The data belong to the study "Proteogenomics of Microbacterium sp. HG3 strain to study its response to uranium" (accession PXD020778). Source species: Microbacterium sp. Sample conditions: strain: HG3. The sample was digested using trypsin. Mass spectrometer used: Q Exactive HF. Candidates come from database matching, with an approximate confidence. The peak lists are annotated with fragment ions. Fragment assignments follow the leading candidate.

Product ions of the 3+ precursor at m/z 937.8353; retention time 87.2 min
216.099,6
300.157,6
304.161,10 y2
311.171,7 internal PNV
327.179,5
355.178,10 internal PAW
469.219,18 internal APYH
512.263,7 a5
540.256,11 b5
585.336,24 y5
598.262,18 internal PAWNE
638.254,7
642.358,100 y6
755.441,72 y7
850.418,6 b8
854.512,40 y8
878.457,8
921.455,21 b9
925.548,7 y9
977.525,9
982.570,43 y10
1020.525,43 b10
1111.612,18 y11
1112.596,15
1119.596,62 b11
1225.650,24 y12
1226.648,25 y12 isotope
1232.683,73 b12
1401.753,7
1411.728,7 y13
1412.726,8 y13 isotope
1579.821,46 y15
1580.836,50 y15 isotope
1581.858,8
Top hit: AAPYHPNVAVVIPAWNEGAVIGPAIER (0.99)
Modified residues: none
Mass error: -1.0 ppm
Share of listed intensity explained: 91%
Observed mass: 2810.484 Da
Order not fixed by the main ion series: A1-H5, P6-V8, P13-A14, P23-I25, E26-R27